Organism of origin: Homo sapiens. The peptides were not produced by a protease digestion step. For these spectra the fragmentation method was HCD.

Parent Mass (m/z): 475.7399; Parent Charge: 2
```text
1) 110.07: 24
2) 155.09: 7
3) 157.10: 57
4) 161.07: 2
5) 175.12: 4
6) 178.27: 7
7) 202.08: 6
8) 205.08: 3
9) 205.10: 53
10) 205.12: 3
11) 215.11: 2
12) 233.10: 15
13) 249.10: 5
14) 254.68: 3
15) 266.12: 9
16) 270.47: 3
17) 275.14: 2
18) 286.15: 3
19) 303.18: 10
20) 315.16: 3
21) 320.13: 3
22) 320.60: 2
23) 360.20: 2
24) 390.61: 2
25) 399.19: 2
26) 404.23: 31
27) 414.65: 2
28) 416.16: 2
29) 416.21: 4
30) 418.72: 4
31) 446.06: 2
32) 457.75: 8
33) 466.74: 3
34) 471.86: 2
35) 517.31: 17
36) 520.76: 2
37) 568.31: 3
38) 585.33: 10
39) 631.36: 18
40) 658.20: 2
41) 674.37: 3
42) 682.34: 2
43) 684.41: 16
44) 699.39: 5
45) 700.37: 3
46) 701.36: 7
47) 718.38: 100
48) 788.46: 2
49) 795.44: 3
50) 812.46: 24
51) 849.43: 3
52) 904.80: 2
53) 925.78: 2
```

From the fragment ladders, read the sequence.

The precursor is at m/z 475.7399, its charge is 2+, and its neutral mass is 949.465 Da.

Beginning at water plus a proton (19.018), read the y ions from the C-terminus:
y1 175.12: +156.10 = R
y? 303.18: +128.06 = possibly Q, or A + G (order not shown)
y? 404.23: +101.05 = T
y? 517.31: +113.08 = L/I
y? 631.36: +114.05 = N
y? 718.38: +87.02 = S
y? 849.43: +131.05 = M
From the final y ion to the whole peptide (MH+): 101.04 = T

b series (read from the N-terminus; start 1.007, a proton):
b2 233.10: +232.09 = possibly M + T (order not shown)
b3 320.13: +87.03 = S

Together the steps give TMSNLT<128.06>R, with each open stretch written as its mass. I and L are not distinguished.

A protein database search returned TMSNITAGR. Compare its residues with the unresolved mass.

The gap of 128.06 is AG, calculated 128.059.
The peptide's calculated mass is 949.465 Da.

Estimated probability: 0.99
Fragment matches:
| m/z | ion |
|---|---|
| 175.12 | y1 |
| 202.08 | internal-SN |
| 205.10 | a2 |
| 215.11 | y2-NH3 |
| 233.10 | b2 |
| 286.15 | y3-NH3 |
| 303.18 | y3 |
| 315.16 | internal-SNI |
| 320.13 | b3 |
| 404.23 | y4 |
| 416.16 | b4-H2O |
| 416.21 | y8-H2O^2+ |
| 466.74 | precursor-H2O^2+ |
| 517.31 | y5 |
| 631.36 | y6 |
| 700.37 | y7-H2O |
| 701.36 | y7-NH3 |
| 718.38 | y7 |
| 849.43 | y8 |